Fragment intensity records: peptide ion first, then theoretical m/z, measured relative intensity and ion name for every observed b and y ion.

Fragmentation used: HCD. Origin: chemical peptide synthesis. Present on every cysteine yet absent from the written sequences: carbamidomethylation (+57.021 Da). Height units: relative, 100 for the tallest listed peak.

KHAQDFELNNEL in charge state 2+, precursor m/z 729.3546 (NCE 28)
- '132.102' '5' <y1>
- '261.145' '8' <y2>
- '266.161' '21' <b2>
- '337.198' '14' <b3>
- '364.180' '1' <b6++>
- '375.187' '16' <y3>
- '428.701' '11' <b7++>
- '465.257' '11' <b4>
- '485.243' '17' <b8++>
- '489.230' '10' <y4>
- '542.265' '39' <b9++>
- '580.284' '22' <b5>
- '599.286' '67' <b10++>
- '602.314' '5' <y5>
- '663.807' '100' <b11++>
- '727.352' '28' <b6>
- '731.357' '1' <y6>
- '856.395' '52' <b7>
- '878.425' '2' <y7>
- '969.479' '56' <b8>
- '1083.522' '43' <b9>
- '1197.565' '15' <b10>
- '1326.607' '2' <b11>

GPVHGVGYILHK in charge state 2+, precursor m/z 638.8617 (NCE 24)
- '147.113' '12' <y1>
- '155.081' '6' <b2>
- '254.150' '5' <b3>
- '284.172' '21' <y2>
- '391.209' '42' <b4>
- '397.256' '9' <y3>
- '448.230' '8' <b5>
- '497.279' '3' <b10++>
- '510.340' '3' <y4>
- '512.290' '100' <y9++>
- '547.299' '21' <b6>
- '561.825' '10' <y10++>
- '565.809' '45' <b11++>
- '610.351' '7' <y11++>
- '673.403' '4' <y5>
- '730.425' '19' <y6>
- '767.383' '8' <b8>
- '829.493' '9' <y7>
- '880.468' '15' <b9>
- '886.515' '59' <y8>
- '993.552' '37' <b10>
- '1023.573' '19' <y9>
- '1122.642' '6' <y10>
- '1130.611' '7' <b11>

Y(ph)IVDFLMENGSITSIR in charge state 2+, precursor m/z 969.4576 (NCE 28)
- '175.119' '31' <y1>
- '288.203' '7' <y2>
- '357.121' '100' <b2>
- '375.235' '14' <y3>
- '456.189' '45' <b3>
- '476.283' '34' <y4>
- '571.216' '32' <b4>
- '589.367' '12' <y5>
- '676.399' '8' <y6>
- '718.285' '38' <b5>
- '733.420' '44' <y7>
- '831.369' '35' <b6>
- '847.463' '40' <y8>
- '976.506' '54' <y9>
- '1107.546' '95' <y10>
- '1220.630' '55' <y11>
- '1367.699' '23' <y12>
- '1482.726' '27' <y13>

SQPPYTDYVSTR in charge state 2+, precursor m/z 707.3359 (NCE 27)
- '216.098' '7' <b2>
- '551.264' '3' <y9++>
- '599.791' '100' <y10++>
- '1101.521' '5' <y9>
- '1198.574' '13' <y10>

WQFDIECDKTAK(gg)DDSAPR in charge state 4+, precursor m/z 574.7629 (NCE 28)
- '175.119' '11' <y1>
- '272.172' '24' <y2>
- '315.145' '45' <b2>
- '343.209' '22' <y3>
- '430.241' '70' <y4>
- '451.720' '10' <y7++>
- '462.214' '6' <b3>
- '536.242' '9' <y13+++>
- '545.268' '50' <y5>
- '573.937' '14' <y14+++>
- '577.241' '18' <b4>
- '601.810' '11' <y10++>
- '612.279' '9' <y15+++>
- '659.323' '27' <y11++>
- '660.295' '74' <y6>
- '661.302' '76' <y16+++>
- '690.325' '13' <b5>
- '739.339' '100' <y12++>
- '803.860' '82' <y13++>
- '860.402' '27' <y14++>
- '902.433' '9' <y7>
- '917.915' '21' <y15++>
- '973.470' '9' <y8>

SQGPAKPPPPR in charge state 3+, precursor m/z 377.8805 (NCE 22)
- '216.098' '26' <b2>
- '233.642' '3' <y4++>
- '272.172' '2' <y2>
- '273.119' '3' <b3>
- '282.169' '25' <y5++>
- '333.682' '1' <b7++>
- '346.216' '3' <y6++>
- '369.224' '9' <y3>
- '430.261' '8' <y8++>
- '441.209' '2' <b5>
- '458.772' '100' <y9++>
- '466.277' '16' <y4>
- '522.801' '2' <y10++>
- '563.330' '47' <y5>
- '569.304' '2' <b6>